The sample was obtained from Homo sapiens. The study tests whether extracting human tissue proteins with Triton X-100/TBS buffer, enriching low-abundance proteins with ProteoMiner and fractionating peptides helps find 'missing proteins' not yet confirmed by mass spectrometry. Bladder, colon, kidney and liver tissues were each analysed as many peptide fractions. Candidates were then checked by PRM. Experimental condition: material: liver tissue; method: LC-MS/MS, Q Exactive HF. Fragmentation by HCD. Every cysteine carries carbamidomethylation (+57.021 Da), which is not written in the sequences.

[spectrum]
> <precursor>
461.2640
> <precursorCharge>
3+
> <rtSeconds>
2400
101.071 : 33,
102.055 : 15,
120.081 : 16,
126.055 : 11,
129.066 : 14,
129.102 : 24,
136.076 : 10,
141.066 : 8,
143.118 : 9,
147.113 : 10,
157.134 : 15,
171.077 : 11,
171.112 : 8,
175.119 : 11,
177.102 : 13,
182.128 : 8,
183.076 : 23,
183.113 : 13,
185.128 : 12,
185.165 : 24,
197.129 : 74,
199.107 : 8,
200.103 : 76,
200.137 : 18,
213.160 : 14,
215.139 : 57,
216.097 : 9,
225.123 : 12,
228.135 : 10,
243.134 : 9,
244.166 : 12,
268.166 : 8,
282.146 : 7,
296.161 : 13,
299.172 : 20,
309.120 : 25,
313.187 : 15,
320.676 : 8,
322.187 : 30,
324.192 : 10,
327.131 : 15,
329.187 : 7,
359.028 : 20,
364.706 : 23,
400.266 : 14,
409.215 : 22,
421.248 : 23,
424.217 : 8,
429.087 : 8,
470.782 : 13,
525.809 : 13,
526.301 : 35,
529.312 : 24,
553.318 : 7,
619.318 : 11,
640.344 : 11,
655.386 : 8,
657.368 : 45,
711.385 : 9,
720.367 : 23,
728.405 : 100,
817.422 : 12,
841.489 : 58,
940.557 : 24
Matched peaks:
101.07 → immonium Q
102.06 → a1
129.10 → y1-H2O
147.11 → y1
157.13 → int LA-CO
185.13 → int LA
185.17 → int VL-CO
200.10 → int AQ
200.14 → int QV-CO
213.16 → int VL
215.14 → a2
225.12 → b2-H2O
228.14 → int QV
243.13 → b2
244.17 → y2
296.16 → b3-H2O
299.17 → int AQV
313.19 → int LAQ
320.68 → y5-NH3^2+
329.19 → y5^2+
364.71 → y6^2+
400.27 → y3
421.25 → y7^2+
424.22 → b4-H2O
470.78 → y8^2+
525.81 → y9-H2O^2+
526.30 → y9-NH3^2+
529.31 → y4
640.34 → y5-NH3
657.37 → y5
711.39 → y6-NH3
728.41 → y6
841.49 → y7
940.56 → y8
Sequence: ELAQVLAQERPK
Estimated confidence: very strong, 99%
Modified residues: none | Calculated monoisotopic mass: 1380.7725 Da | Precursor mass error: -1.7 ppm | Explained intensity: 64% | Bond coverage: 9 of 11 | Protein: Fatty acid synthase (FASN, P49327)